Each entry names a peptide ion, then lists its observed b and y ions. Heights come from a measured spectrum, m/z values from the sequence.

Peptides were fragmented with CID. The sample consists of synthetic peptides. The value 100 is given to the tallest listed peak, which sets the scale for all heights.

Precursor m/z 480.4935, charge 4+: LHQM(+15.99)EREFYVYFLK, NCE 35
147.113 [0.6] (y1); 190.108 [0.1] (b3^2); 204.136 [0.7] (y3^2); 251.150 [0.8] (b2); 260.197 [1.7] (y2); 271.134 [0.1] (b6^3);
285.668 [11.4] (y4^2); 314.148 [0.1] (b7^3); 328.147 [0.2] (b5^2); 335.202 [4.9] (y5^2); 363.171 [0.5] (b8^3); 379.209 [0.6] (b3);
406.198 [0.8] (b6^2); 407.265 [9.6] (y3); 416.734 [1.2] (y6^2); 417.526 [6.3] (b9^3); 450.548 [11.0] (b10^3); 490.268 [0.4] (y7^2);
504.903 [1.0] (b11^3); 514.255 [0.4] (y11^3); 526.244 [0.2] (b4); 544.253 [21.8] (b8^2); 553.926 [0.9] (b12^3); 570.329 [43.4] (y4);
591.620 [0.6] (b13^3); 602.628 [0.5] (y13^3); 625.785 [100.0] (b9^2); 655.287 [1.1] (b5); 669.397 [9.4] (y5); 675.319 [34.5] (b10^2);
697.361 [0.1] (y10^2); 756.851 [3.7] (b11^2); 770.879 [0.4] (y11^2); 811.388 [0.1] (b6); 830.385 [0.5] (b12^2); 832.460 [0.6] (y6);
886.927 [0.1] (b13^2); 903.438 [0.1] (y13^2); 1108.571 [0.1] (y8)

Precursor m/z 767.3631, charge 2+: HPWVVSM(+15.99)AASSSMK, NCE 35
235.119 [28.7] (b2); 278.153 [1.2] (y2); 341.165 [0.6] (y7^2); 365.185 [2.2] (y3); 421.198 [2.4] (b3); 427.205 [0.7] (b7^2);
452.217 [2.4] (y4); 458.199 [0.8] (y9^2); 462.723 [1.5] (b8^2); 498.242 [1.1] (b9^2); 520.267 [1.9] (b4); 539.249 [5.3] (y5);
541.758 [3.4] (b10^2); 557.268 [0.3] (y11^2); 585.274 [0.2] (b11^2); 610.286 [6.4] (y6); 619.335 [4.2] (b5); 628.790 [0.7] (b12^2);
650.307 [4.4] (y12^2); 681.324 [4.5] (y7); 694.310 [2.6] (b13^2); 706.367 [3.0] (b6); 828.359 [3.1] (y8); 853.403 [1.7] (b7);
915.391 [11.2] (y9); 924.440 [0.8] (b8); 995.477 [2.9] (b9); 1014.459 [11.0] (y10); 1082.509 [1.8] (b10); 1113.528 [16.1] (y11);
1169.541 [1.3] (b11); 1256.573 [1.1] (b12); 1299.607 [100.0] (y12); 1387.613 [2.6] (b13); 1396.660 [5.7] (y13)

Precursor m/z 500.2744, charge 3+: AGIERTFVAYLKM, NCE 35
150.058 [6.2] (y1); 242.150 [7.2] (b3); 264.150 [0.3] (b5^2); 277.654 [13.2] (y4^2); 278.153 [13.2] (y2); 313.173 [15.1] (y5^2);
314.674 [2.7] (b6^2); 362.707 [18.2] (y6^2); 371.193 [1.7] (b4); 388.208 [20.5] (b7^2); 391.237 [18.8] (y3); 436.241 [8.2] (y7^2);
437.743 [45.8] (b8^2); 473.261 [36.7] (b9^2); 486.765 [8.9] (y8^2); 527.294 [5.5] (b5); 554.301 [60.3] (y4); 564.815 [8.1] (y9^2);
611.335 [16.1] (b11^2); 625.338 [100.0] (y5); 628.341 [4.0] (b6); 629.337 [30.8] (y10^2); 675.382 [66.0] (b12^2); 685.879 [28.6] (y11^2);
714.389 [22.0] (y12^2); 724.406 [32.8] (y6); 775.410 [20.2] (b7); 871.475 [1.8] (y7); 874.478 [12.0] (b8); 945.515 [5.7] (b9);
972.522 [0.2] (y8); 1108.579 [2.4] (b10); 1221.663 [7.1] (b11)

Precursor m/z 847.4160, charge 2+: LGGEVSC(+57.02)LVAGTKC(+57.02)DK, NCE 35
262.140 [1.7] (y2); 357.177 [5.4] (b4); 422.170 [17.3] (y3); 456.245 [7.4] (b5); 496.266 [0.9] (y9^2); 543.277 [3.7] (b6);
550.265 [14.6] (y4); 576.281 [2.2] (y10^2); 619.797 [7.4] (y11^2); 651.313 [14.9] (y5); 669.331 [26.2] (y12^2); 703.308 [6.6] (b7);
708.334 [63.7] (y6); 716.850 [1.6] (b14^2); 733.853 [4.8] (y13^2); 762.363 [32.5] (y14^2); 774.363 [15.6] (b15^2); 779.372 [100.0] (y7);
790.874 [32.8] (y15^2); 816.392 [18.6] (b8); 878.440 [39.9] (y8); 915.460 [17.6] (b9); 986.498 [14.1] (b10); 991.524 [22.7] (y9);
1043.519 [4.7] (b11); 1144.567 [4.9] (b12); 1151.555 [28.7] (y10); 1238.587 [70.3] (y11); 1272.662 [4.2] (b13); 1337.655 [11.5] (y12);
1432.692 [3.8] (b14); 1466.698 [0.4] (y13); 1523.719 [0.3] (y14); 1547.719 [10.4] (b15); 1580.741 [0.5] (y15)

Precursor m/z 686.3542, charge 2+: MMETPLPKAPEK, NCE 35
263.088 [11.7] (b2); 276.155 [0.7] (y2); 335.200 [0.3] (y6^2); 373.208 [16.2] (y3); 392.131 [11.6] (b3); 440.269 [5.6] (y8^2);
444.245 [9.2] (y4); 490.792 [12.4] (y9^2); 493.179 [18.2] (b4); 500.254 [0.2] (b9^2); 555.314 [14.6] (y10^2); 572.340 [5.3] (y5);
590.231 [2.4] (b5); 613.301 [1.2] (b11^2); 620.834 [10.3] (y11^2); 669.393 [45.8] (y6); 703.315 [6.2] (b6); 782.477 [4.9] (y7);
800.368 [1.0] (b7); 879.530 [100.0] (y8); 928.463 [2.7] (b8); 980.578 [25.0] (y9); 999.500 [19.0] (b9); 1096.553 [1.1] (b10);
1109.620 [17.0] (y10); 1225.596 [9.0] (b11); 1240.661 [1.4] (y11)

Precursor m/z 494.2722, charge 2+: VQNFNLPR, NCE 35
175.119 [2.4] (y1); 228.134 [24.6] (b2); 250.153 [0.2] (y4^2); 272.172 [30.3] (y2); 323.687 [0.2] (y5^2); 342.177 [6.1] (b3);
380.709 [1.3] (y6^2); 385.256 [6.6] (y3); 444.738 [12.6] (y7^2); 489.246 [1.1] (b4); 499.299 [3.1] (y4); 603.289 [2.8] (b5);
646.367 [14.1] (y5); 716.373 [14.1] (b6); 760.410 [100.0] (y6); 813.425 [1.3] (b7); 888.469 [0.6] (y7)

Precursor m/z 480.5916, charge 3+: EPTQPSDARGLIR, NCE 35
175.119 [0.2] (y1); 201.147 [0.1] (y3^2); 227.103 [0.1] (b2); 288.203 [0.1] (y2); 307.708 [0.2] (y5^2); 328.150 [0.2] (b3);
343.227 [10.5] (y6^2); 400.741 [0.7] (y7^2); 401.287 [0.7] (y3); 444.257 [1.1] (y8^2); 456.209 [0.2] (b4); 458.309 [0.3] (y4);
492.783 [100.0] (y9^2); 556.812 [1.6] (y10^2); 576.786 [0.1] (b11^2); 607.336 [2.3] (y11^2); 614.410 [0.2] (y5); 633.328 [0.1] (b12^2);
640.294 [0.1] (b6); 655.862 [0.1] (y12^2); 685.447 [0.2] (y6); 755.321 [1.7] (b7); 826.358 [0.1] (b8)

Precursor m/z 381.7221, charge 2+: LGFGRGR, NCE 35
171.113 [27.5] (b2); 175.119 [33.2] (y1); 223.135 [8.6] (y4^2); 232.140 [24.7] (y2); 266.156 [4.0] (b5^2); 296.669 [69.9] (y5^2);
318.181 [7.1] (b3); 325.180 [100.0] (y6^2); 375.203 [34.5] (b4); 388.242 [2.7] (y3); 445.263 [20.5] (y4); 531.304 [20.7] (b5);
588.325 [21.8] (b6); 592.331 [13.5] (y5); 649.353 [18.3] (y6)

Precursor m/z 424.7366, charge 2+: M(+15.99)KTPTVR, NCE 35
175.119 [13.0] (y1); 236.648 [1.1] (y4^2); 274.187 [2.5] (y2); 276.138 [58.1] (b2); 287.171 [2.3] (y5^2); 288.147 [2.8] (b5^2);
337.681 [4.8] (b6^2); 375.235 [13.9] (y3); 377.185 [52.0] (b3); 472.288 [100.0] (y4); 474.238 [8.8] (b4); 573.336 [86.8] (y5);
575.286 [2.4] (b5); 674.354 [4.5] (b6); 701.430 [6.9] (y6)

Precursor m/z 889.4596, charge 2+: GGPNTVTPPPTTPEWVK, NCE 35
326.146 [0.9] (b4); 427.194 [3.4] (b5); 432.261 [1.3] (y3); 479.256 [0.3] (y8^2); 526.262 [5.8] (b6); 561.303 [0.1] (y4);
576.308 [0.6] (y10^2); 627.310 [17.0] (b7); 658.356 [9.7] (y5); 724.362 [1.9] (b8); 759.404 [2.6] (y6); 821.415 [0.5] (b9);
832.438 [4.7] (y15^2); 860.451 [0.6] (y7); 860.949 [0.6] (y16^2); 957.504 [0.8] (y8); 1019.516 [1.3] (b11); 1054.557 [6.5] (y9);
1120.563 [7.6] (b12); 1151.609 [100.0] (y10); 1217.616 [0.5] (b13); 1252.657 [55.4] (y11); 1346.659 [0.8] (b14); 1351.726 [5.6] (y12);
1452.773 [0.4] (y13); 1532.738 [1.2] (b15); 1631.806 [2.6] (b16)

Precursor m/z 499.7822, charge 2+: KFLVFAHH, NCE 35
156.077 [30.6] (y1); 256.124 [0.3] (y4^2); 276.171 [13.8] (b2); 293.136 [5.7] (y2); 305.658 [0.3] (y5^2); 318.199 [0.2] (b5^2);
362.200 [2.7] (y6^2); 364.173 [13.5] (y3); 389.255 [10.3] (b3); 422.247 [2.6] (b7^2); 435.735 [14.7] (y7^2); 488.323 [36.3] (b4);
511.241 [39.5] (y4); 610.310 [46.5] (y5); 635.392 [10.5] (b5); 706.429 [11.9] (b6); 723.394 [72.9] (y6); 843.488 [84.6] (b7);
870.462 [100.0] (y7)